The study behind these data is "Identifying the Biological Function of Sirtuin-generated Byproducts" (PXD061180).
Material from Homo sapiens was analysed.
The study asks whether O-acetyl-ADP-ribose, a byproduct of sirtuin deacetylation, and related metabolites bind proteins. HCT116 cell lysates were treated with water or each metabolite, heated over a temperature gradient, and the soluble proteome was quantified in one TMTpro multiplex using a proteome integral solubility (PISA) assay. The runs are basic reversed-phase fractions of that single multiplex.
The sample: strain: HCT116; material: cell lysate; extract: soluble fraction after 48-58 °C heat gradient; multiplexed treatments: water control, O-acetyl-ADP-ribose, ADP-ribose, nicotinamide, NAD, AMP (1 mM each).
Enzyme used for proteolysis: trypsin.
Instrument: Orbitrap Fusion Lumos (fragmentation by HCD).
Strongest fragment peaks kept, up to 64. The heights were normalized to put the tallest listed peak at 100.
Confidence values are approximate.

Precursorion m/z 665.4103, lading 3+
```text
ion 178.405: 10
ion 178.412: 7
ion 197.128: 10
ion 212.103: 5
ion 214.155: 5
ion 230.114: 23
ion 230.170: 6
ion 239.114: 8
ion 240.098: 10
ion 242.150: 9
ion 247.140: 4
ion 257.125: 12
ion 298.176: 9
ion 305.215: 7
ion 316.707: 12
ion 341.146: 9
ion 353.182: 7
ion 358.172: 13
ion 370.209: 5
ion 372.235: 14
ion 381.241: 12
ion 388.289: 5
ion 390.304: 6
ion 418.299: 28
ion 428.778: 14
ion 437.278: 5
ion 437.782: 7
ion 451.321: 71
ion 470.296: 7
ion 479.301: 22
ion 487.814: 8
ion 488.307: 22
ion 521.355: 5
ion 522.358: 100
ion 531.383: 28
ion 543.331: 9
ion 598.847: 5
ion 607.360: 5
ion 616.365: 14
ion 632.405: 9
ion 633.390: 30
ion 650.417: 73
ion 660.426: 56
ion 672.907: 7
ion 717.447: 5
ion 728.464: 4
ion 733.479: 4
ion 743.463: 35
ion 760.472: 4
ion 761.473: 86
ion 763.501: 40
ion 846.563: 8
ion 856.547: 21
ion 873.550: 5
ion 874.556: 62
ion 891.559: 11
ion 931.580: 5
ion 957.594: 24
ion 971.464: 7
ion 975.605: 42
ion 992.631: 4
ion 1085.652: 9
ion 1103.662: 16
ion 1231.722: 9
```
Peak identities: 451.321 -> y1 +K[TMTpro], 522.358 -> y2 +A, 650.417 -> y3 +Q, 763.501 -> y4 +L, 891.559 -> y5 +Q, 418.299 -> b1 +[TMTpro]-I, 531.383 -> b2 +I, 660.426 -> b3 +E, 761.473 -> b4 +T, 874.556 -> b5 +L, 975.605 -> b6 +T, 1103.662 -> b7 +Q, 1231.722 -> b8 +Q, 632.405 -> y3-H2O, 633.390 -> y3-NH3, 743.463 -> b4-H2O, 856.547 -> b5-H2O, 957.594 -> b6-H2O, 1085.652 -> b7-H2O, 390.304 -> a1, 733.479 -> a4, 846.563 -> a5, 212.103 -> internal TQ-H2O, 214.155 -> internal QL-CO, 230.114 -> internal TQ, 242.150 -> internal QL, 257.125 -> internal QQ, 358.172 -> internal TQQ, 370.209 -> internal QQL, 305.215 -> tag ion
Candidate: [TMTpro]-IIETLTQQLQAK[TMTpro]
Probability: 0.99
Modifications: a TMTpro tag on the N-terminus and a TMTpro tag on K12 | Calculated monoisotopic mass: 1993.2069 Da | Precursor mass error: +1.1 ppm | Backbone bonds with an ion: 11 of 11 | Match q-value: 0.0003 | Organism: Homo sapiens